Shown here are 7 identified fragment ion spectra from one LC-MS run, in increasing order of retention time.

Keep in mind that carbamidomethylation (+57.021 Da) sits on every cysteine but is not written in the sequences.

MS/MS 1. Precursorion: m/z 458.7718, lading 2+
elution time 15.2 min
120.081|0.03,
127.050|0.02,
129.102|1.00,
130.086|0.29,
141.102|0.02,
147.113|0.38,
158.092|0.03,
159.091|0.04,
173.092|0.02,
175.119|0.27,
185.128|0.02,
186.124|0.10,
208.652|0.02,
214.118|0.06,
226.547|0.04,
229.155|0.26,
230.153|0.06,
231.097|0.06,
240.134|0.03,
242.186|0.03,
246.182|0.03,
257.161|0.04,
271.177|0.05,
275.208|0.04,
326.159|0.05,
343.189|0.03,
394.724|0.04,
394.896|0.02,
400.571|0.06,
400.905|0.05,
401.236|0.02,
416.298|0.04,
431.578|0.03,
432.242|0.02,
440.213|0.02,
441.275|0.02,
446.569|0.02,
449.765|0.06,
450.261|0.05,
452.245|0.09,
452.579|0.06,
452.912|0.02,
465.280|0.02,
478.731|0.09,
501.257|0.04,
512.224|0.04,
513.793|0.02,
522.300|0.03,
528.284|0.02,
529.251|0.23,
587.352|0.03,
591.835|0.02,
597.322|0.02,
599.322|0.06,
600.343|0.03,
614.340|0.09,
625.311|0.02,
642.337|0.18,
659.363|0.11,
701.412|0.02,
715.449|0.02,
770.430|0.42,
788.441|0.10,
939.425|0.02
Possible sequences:
* WRGELKK	90%
Peak labels: 129.102 is y1-H2O | 130.086 is y1-NH3 | 147.113 is y1 | 159.091 is imm. W | 275.208 is y2 | 326.159 is b2-NH3 | 343.189 is b2 | 449.765 is precursor-H2O++ | 450.261 is precursor-NH3++ | 501.257 is a4 | 512.224 is b4-NH3 | 529.251 is b4 | 614.340 is a5 | 625.311 is b5-NH3 | 642.337 is b5 | 770.430 is b6

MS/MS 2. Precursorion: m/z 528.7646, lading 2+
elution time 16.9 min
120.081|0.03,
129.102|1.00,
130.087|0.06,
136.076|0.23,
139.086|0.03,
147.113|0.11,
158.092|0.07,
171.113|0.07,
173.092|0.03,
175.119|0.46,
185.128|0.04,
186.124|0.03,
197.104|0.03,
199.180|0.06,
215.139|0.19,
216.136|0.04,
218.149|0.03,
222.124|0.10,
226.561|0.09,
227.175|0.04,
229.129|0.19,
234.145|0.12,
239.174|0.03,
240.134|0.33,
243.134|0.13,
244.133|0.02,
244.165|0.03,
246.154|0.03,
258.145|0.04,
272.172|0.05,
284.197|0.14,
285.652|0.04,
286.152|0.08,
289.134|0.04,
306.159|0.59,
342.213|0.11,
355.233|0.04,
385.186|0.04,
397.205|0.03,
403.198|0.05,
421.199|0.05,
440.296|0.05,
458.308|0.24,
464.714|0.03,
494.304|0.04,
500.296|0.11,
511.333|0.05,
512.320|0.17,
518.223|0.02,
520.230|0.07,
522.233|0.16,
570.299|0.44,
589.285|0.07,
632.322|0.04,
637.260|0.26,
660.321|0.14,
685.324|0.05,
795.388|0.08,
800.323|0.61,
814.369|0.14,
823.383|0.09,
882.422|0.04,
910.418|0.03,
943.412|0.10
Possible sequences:
* NRGNFAYSK	90%
Peak labels: 120.081 is imm. F | 129.102 is y1-H2O | 130.087 is y1-NH3 | 136.076 is imm. Y | 147.113 is y1 | 216.136 is y2-H2O | 234.145 is y2 | 397.205 is y3 | 589.285 is b5 | 632.322 is a6 | 660.321 is b6 | 795.388 is a7 | 823.383 is b7 | 882.422 is a8 | 910.418 is b8
Further peaks fit a co-eluting peptide: IEEDPSNPR/2 at m/z 528.75, with 175.119 is y1 | 243.134 is b2 | 272.172 is y2 | 570.299 is y5 | 685.324 is y6 | 814.369 is y7 | 943.412 is y8

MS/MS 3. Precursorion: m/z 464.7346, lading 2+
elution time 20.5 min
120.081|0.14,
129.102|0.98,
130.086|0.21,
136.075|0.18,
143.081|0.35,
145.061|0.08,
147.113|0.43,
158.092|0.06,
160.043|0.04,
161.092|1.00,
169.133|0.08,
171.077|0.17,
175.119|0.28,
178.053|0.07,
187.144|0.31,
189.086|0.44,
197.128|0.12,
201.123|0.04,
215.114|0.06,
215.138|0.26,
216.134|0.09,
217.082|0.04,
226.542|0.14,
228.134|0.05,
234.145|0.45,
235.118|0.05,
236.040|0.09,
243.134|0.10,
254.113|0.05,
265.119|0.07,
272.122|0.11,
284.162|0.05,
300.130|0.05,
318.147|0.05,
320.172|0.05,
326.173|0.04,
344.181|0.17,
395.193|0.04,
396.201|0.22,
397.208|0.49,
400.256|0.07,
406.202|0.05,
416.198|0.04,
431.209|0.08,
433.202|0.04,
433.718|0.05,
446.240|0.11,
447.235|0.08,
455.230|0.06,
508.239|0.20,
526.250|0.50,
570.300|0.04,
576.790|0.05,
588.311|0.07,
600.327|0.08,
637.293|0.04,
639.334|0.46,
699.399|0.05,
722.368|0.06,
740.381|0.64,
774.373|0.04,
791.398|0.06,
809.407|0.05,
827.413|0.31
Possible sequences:
* TSTLEYSK	99%
Peak labels: 129.102 is y1-H2O | 130.086 is y1-NH3 | 136.075 is imm. Y | 147.113 is y1 | 161.092 is a2 | 171.077 is b2-H2O | 187.144 is TL-CO internal | 189.086 is b2 | 197.128 is TL-H2O internal | 215.138 is TL internal | 216.134 is y2-H2O | 234.145 is y2 | 243.134 is LE internal | 272.122 is b3-H2O | 320.172 is y5++ | 326.173 is TLE-H2O internal | 344.181 is TLE internal | 397.208 is y3 | 508.239 is y4-H2O | 526.250 is y4 | 639.334 is y5 | 722.368 is y6-H2O | 740.381 is y6 | 809.407 is y7-H2O | 827.413 is y7

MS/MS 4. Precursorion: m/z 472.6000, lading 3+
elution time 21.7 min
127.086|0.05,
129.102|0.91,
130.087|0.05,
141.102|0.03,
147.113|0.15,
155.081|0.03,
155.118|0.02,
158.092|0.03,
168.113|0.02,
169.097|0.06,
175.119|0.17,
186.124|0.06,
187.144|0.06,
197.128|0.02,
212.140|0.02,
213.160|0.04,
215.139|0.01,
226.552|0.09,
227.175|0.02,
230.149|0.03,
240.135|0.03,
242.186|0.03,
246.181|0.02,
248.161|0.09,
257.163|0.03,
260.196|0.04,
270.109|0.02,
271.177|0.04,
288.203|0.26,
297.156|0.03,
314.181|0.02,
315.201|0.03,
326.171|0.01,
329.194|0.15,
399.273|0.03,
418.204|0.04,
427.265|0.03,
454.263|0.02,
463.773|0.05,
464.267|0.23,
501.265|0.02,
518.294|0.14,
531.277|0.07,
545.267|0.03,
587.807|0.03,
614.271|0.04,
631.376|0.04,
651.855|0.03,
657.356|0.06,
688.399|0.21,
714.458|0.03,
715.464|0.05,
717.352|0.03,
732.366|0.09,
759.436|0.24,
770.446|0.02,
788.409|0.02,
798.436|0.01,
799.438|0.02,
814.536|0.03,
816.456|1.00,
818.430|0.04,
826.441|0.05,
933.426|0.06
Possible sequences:
* IKLKDTGEINER	90%
Peak labels: 158.092 is y1-NH3 | 175.119 is y1 | 242.186 is b2 | 418.204 is y3 | 587.807 is y10++ | 651.855 is y11++ | 717.352 is y6 | 933.426 is y8

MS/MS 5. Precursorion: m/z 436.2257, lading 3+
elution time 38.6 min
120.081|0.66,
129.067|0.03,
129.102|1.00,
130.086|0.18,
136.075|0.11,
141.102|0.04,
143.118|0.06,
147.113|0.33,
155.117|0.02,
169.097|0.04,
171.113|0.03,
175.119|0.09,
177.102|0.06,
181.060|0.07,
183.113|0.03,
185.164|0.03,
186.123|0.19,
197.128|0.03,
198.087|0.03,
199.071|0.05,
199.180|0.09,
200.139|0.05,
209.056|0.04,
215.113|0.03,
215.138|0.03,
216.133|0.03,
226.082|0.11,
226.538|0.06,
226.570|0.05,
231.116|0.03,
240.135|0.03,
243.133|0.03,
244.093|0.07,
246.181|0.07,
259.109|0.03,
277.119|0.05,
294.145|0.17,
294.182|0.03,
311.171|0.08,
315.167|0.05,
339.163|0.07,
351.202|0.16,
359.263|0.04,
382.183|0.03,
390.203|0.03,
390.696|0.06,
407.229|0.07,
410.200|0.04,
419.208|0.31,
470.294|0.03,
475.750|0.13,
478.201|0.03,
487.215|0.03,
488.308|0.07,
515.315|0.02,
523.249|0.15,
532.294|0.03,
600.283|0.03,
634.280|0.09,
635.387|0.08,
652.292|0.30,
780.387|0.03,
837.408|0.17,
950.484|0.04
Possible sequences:
* ENLLGKEGDGFK	99%
Peak labels: 120.081 is imm. F | 129.102 is y1-H2O | 130.086 is y1-NH3 | 143.118 is LG-CO internal | 147.113 is y1 | 171.113 is LG internal | 186.123 is GK internal | 226.082 is b2-H2O | 244.093 is b2 | 294.182 is y2 | 315.167 is GKE internal | 339.163 is b3-H2O | 351.202 is y3 | 382.183 is y7-NH3++ | 390.696 is y7++ | 410.200 is y8-H2O++ | 419.208 is y8++ | 475.750 is y9++ | 523.249 is y5 | 532.294 is y10++ | 634.280 is y6-H2O | 652.292 is y6 | 780.387 is y7 | 837.408 is y8 | 950.484 is y9

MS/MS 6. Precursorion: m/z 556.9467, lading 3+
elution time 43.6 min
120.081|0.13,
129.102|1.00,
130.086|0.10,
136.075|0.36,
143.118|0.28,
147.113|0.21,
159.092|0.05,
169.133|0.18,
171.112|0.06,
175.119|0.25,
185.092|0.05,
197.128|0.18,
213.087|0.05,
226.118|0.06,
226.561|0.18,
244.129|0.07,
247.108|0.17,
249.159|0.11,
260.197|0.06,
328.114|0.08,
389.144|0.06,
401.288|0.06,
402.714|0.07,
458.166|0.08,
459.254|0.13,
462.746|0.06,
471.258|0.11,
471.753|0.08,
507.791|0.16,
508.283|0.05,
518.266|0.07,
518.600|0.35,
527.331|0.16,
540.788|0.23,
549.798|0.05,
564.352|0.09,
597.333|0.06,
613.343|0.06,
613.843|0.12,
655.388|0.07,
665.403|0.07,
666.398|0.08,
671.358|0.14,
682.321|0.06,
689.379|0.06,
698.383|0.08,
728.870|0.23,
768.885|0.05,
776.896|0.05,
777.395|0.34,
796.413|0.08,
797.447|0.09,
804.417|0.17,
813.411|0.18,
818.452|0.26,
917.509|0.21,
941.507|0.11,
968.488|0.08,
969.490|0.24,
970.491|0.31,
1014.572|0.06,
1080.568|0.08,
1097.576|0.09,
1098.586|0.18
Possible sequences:
* (pyro)-QYNSLYLDEEKKR	99%
Peak labels: 136.075 is imm. Y | 175.119 is y1 | 247.108 is a2 | 389.144 is b3 | 402.714 is y6++ | 458.166 is b4-H2O | 459.254 is y7++ | 540.788 is y8++ | 597.333 is y9++ | 804.417 is y6 | 917.509 is y7 | 1080.568 is y8
Further peaks fit a co-eluting peptide: IPDDKKGDMTYILR/3 at m/z 555.63, with 401.288 is y3 | 564.352 is y4 | 665.403 is y5 | 968.488 is y8

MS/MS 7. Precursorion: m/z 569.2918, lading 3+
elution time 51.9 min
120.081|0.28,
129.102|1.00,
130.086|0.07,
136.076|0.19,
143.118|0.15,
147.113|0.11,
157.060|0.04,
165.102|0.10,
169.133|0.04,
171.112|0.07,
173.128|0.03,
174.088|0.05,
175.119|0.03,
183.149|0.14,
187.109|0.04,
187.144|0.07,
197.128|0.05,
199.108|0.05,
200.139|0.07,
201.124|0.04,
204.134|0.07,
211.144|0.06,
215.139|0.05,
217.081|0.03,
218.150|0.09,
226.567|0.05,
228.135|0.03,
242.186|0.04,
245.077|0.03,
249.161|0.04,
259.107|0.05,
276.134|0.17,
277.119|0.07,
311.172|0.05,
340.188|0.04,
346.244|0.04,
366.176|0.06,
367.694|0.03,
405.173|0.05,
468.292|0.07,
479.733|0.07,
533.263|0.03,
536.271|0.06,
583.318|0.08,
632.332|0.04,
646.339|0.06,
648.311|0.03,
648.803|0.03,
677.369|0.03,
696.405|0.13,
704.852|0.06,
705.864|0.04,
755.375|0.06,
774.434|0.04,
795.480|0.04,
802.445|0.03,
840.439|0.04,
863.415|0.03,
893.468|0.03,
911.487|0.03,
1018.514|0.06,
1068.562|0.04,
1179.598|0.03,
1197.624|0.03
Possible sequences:
* VPTIDDYQKLEAEGK	99%
Peak labels: 129.102 is y1-H2O | 130.086 is y1-NH3 | 136.076 is imm. Y | 147.113 is y1 | 169.133 is a2 | 187.109 is y2-NH3 | 197.128 is b2 | 204.134 is y2 | 536.271 is y14+++ | 646.339 is y6 | 648.311 is y11++ | 704.852 is y12++ | 755.375 is y13++ | 774.434 is y7

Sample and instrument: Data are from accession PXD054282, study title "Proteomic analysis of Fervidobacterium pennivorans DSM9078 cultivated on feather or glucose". Sample from Fervidobacterium pennivorans DSM 9078. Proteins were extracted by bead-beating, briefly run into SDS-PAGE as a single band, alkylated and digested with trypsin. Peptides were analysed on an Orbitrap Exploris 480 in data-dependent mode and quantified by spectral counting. Sample conditions: strain: DSM 9078; genome: CP003260. Digestion of the proteins employed trypsin. Mass spectrometer used: Orbitrap Exploris 480.